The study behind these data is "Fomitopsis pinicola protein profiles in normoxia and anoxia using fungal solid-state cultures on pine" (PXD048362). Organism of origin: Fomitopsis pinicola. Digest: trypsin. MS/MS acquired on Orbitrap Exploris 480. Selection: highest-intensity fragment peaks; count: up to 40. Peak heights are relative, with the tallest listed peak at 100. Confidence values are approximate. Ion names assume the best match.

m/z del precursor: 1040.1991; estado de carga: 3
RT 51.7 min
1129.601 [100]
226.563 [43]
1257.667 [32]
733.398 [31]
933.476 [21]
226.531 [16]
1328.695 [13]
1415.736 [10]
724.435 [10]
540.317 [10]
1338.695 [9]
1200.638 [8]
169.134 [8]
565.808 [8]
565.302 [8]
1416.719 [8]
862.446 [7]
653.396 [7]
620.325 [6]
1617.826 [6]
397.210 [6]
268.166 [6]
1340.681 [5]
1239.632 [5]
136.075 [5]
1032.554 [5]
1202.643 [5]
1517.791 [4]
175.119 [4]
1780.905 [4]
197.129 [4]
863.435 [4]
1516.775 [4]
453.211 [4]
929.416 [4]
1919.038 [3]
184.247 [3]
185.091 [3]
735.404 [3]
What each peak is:
| m/z | ion |
|---|---|
| 175.119 | y1 +R |
| 733.398 | y6 |
| 862.446 | y7 +E |
| 933.476 | y8 +A |
| 1032.554 | y9 +V |
| 1129.601 | y10 +P |
| 565.302 | y10(2+) |
| 1200.638 | y11 +A |
| 1257.667 | y12 +G |
| 1328.695 | y13 +A |
| 1415.736 | y14 +S |
| 1516.775 | y15 +T |
| 1617.826 | y16 +T |
| 1780.905 | y17 +Y |
| 185.091 | b2 +PS |
| 540.317 | b5 +KQV |
| 653.396 | b6 +I |
| 724.435 | b7 +A |
| 1239.632 | b12 |
| 620.325 | b12(2+) |
| 1338.695 | b13 +V |
| 169.134 | int PV-CO |
| 197.129 | int PV |
| 268.166 | int APV |
| 397.210 | int PVAE |
| 136.075 | Imm-Y |
| 565.808 | y10(2+) M+1 |
| 1517.791 | y15 M+1 |
Leading candidate: PSKQVIASQDNAVYTTSAGAPVAEPYAVQR
Conf.: very high
Chemical formula: C136H216N38O46; Theoretical neutral mass: 3117.5731 Da; Precursor error: +0.8 ppm; Intensity explained: 78%